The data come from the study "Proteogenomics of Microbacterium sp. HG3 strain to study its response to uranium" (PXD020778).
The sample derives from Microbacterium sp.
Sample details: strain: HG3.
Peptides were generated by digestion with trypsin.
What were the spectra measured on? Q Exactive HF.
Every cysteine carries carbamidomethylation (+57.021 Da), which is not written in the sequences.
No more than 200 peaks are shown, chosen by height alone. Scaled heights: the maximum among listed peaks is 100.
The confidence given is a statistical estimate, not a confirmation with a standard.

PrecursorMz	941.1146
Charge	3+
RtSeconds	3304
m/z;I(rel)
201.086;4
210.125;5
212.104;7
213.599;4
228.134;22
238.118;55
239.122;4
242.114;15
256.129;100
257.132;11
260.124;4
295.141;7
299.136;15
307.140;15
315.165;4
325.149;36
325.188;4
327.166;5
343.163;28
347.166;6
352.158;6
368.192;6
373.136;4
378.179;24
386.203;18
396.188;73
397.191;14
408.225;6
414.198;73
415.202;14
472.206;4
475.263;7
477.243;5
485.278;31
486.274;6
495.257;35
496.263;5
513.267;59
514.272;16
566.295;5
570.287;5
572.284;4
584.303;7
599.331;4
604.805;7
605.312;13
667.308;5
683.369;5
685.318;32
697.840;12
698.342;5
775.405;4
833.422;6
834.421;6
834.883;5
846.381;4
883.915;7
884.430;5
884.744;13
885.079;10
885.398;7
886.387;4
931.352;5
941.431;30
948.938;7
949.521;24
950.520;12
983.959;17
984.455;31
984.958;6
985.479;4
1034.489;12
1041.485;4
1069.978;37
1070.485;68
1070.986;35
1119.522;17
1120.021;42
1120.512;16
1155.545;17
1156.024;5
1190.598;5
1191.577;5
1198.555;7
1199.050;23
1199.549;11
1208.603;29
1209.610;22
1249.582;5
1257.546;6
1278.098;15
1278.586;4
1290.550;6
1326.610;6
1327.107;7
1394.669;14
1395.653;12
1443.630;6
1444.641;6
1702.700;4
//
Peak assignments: 347.166: y(3), 949.521: y(8), 475.263: y(8)^2, 1208.603: y(11), 604.805: y(11)^2, 1394.669: y(13), 697.840: y(13)^2, 883.915: y(17)^2, 983.959: y(19)^2, 1041.485: y(20)^2, 1069.978: y(21)^2, 1119.522: y(22)^2, 1198.555: y(24)^2, 325.188: b(4), 513.267: b(6), 584.303: b(7), 683.369: b(8), 599.331: y(5)-NH3, 833.422: y(7)-NH3, 1190.598: y(11)-H2O, 1191.577: y(11)-NH3, 408.225: b(5)-H2O, 495.257: b(6)-H2O, 566.295: b(7)-H2O, 228.134: int(AVG), 238.118: int(PGT-H2O), 242.114: int(TSA-H2O), 256.129: int(PGT), 260.124: int(TSA), 315.165: int(SAVG), 327.166: int(APGT), 343.163: int(PGTS), 373.136: int(GDAE), 414.198: int(PGTSA), 239.122: int(PGT-H2O)+i, 257.132: int(PGT)+i, 415.202: int(PGTSA)+i, 496.263: b(6)-H2O+i, 514.272: b(6)+i, 698.342: y(13)^2+i, 834.421: y(7)-NH3+i, 950.520: y(8)+i, 984.455: y(19)^2+i, 984.958: y(19)^2+2i, 1070.485: y(21)^2+i, 1070.986: y(21)^2+2i, 1120.021: y(22)^2+i, 1209.610: y(11)+i
Ranking:
1) VAPGTSAVGDAEVSADADSGDVYALRGDR [0.90]
PTMs: none | Mass error: +2.0 ppm | Intensity explained: 61% | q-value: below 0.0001